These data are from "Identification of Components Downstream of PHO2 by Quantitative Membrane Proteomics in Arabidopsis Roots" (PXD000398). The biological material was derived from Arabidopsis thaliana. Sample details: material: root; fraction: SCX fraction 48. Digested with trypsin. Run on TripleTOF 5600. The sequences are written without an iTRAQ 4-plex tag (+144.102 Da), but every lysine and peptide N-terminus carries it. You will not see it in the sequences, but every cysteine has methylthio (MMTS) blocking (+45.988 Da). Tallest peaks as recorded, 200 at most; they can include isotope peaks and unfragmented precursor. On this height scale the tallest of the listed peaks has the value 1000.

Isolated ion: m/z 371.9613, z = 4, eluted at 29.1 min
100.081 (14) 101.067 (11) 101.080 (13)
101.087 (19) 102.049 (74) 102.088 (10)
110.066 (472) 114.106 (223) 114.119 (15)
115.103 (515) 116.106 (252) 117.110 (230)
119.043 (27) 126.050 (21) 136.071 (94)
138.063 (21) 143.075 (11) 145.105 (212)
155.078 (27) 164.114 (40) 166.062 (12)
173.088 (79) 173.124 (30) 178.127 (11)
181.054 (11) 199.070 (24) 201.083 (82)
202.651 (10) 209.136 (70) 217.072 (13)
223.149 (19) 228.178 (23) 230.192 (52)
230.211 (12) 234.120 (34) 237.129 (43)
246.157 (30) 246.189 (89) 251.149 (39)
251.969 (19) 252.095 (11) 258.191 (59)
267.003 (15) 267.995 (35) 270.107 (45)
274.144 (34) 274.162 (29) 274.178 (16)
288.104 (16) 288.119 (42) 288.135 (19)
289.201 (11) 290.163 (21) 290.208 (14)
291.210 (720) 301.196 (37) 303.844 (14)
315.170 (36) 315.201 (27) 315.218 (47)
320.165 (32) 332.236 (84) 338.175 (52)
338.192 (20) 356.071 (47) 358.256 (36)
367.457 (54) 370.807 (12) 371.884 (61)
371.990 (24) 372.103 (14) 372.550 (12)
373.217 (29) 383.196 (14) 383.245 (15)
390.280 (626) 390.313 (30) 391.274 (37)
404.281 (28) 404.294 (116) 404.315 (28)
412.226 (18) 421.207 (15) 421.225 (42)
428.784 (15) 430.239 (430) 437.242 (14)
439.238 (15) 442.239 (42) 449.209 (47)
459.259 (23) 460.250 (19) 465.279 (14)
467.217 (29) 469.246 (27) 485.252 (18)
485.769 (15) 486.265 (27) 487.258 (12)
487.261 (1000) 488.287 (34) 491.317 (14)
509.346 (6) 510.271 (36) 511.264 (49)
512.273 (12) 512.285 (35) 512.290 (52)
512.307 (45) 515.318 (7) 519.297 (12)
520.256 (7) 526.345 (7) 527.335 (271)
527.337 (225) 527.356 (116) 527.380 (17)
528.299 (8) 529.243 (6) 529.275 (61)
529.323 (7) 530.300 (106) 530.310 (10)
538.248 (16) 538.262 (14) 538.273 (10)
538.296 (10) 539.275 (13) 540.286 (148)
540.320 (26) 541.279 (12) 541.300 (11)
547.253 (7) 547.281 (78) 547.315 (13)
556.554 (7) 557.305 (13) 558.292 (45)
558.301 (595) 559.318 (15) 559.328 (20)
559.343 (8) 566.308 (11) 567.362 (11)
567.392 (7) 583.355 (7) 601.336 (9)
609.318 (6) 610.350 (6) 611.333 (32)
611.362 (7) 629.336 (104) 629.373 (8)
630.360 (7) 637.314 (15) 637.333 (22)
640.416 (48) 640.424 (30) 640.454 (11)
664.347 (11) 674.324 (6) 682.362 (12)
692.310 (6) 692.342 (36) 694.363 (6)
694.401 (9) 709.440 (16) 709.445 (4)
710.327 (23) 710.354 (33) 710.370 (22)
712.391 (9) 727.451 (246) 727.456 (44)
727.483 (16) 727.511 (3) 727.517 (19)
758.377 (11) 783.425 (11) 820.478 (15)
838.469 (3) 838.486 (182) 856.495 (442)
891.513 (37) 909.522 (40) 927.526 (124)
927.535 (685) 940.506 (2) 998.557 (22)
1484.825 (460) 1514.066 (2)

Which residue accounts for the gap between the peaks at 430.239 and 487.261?
The gap equals 57.022 and corresponds to glycine (G), which has a residue mass of 57.021.

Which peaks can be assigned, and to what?
291.21 [y1], 390.28 [y2], 527.34 [y3], 640.42 [y4], 727.46 [y5], 856.50 [y6], 927.54 [y7], 998.56 [y8], 528.30 [y9++], 258.19 [b1], 315.22 [b2], 430.24 [b3], 487.26 [b4], 558.30 [b5], 629.34 [b6], 758.38 [b7], 709.45 [y5-H2O], 838.49 [y6-H2O], 909.52 [y7-H2O], 519.30 [y9-H2O++], 412.23 [b3-H2O], 469.25 [b4-H2O], 540.29 [b5-H2O], 611.33 [b6-H2O], 539.28 [b10-H2O++], 530.30 [a5], 601.34 [a6], 367.46 [prec-H2O++++], 1484.83 [prec], 251.15 [int. LH], 270.11 [int. AES-H2O], 288.12 [int. AES], 114.11 [reporter ion], 114.12 [reporter ion], 115.10 [reporter ion], 116.11 [reporter ion], 117.11 [reporter ion]

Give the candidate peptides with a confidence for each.
1. LGDGAAESLHVK [0.99]

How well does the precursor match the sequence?
The error is -5.2 ppm relative to the theoretical m/z of 371.9632.